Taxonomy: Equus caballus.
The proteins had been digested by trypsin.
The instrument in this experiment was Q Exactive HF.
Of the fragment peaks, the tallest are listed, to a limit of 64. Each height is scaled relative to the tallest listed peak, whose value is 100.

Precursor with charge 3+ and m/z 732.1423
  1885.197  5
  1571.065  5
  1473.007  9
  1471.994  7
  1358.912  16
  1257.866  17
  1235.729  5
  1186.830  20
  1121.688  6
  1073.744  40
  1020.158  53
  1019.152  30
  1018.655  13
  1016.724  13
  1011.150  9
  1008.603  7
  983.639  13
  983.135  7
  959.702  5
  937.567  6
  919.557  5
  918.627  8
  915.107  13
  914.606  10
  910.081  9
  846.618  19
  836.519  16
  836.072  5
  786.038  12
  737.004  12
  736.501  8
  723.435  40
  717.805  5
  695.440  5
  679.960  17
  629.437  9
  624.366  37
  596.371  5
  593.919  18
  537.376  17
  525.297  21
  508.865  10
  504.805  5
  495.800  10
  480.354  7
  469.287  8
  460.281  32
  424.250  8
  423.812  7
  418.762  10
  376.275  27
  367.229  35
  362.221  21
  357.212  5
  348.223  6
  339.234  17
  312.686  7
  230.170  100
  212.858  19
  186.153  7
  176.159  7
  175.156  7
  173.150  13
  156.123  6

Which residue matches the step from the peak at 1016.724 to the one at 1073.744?
The gap is 57.020, which matches glycine (G), residue mass 57.021.

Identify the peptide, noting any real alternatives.
[TMT6plex]-HGTVVLTALGGILK[TMT6plex]K[TMT6plex], probability 99%

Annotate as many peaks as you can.
230.170 is cleaved tag | 312.686 is b4++ | 339.234 is a1 | 357.212 is GTVV internal | 362.221 is b5++ | 367.229 is b1 | 376.275 is y1 | 418.762 is b6++ | 423.812 is y3++ | 424.250 is b2 | 460.281 is b7-H2O++ | 469.287 is b7++ | 480.354 is y4++ | 495.800 is b8-H2O++ | 504.805 is b8++ | 508.865 is y5++ | 525.297 is b3 | 537.376 is y6++ | 593.919 is y7++ | 596.371 is a4 | 624.366 is b4 | 629.437 is y8++ | 679.960 is y9++ | 695.440 is a5 | 723.435 is b5 | 736.501 is y10++ | 737.004 is y10++ 13C | 786.038 is y11++ | 836.519 is b6 | 846.618 is y3 | 910.081 is b14++ | 914.606 is y14++ | 915.107 is y14++ 13C | 919.557 is b7-H2O | 937.567 is b7 | 959.702 is y4 | 1008.603 is b8 | 1016.724 is y5 | 1073.744 is y6 | 1121.688 is b9 | 1186.830 is y7 | 1235.729 is b11 | 1257.866 is y8 | 1358.912 is y9 | 1471.994 is y10 | 1473.007 is y10 13C | 1571.065 is y11

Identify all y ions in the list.
y1, y3, y4, y5, y6, y7, y8, y9, y10, y11 and y14.

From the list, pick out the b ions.
b1, b2, b3, b4, b5, b6, b7, b8, b9, b11 and b14.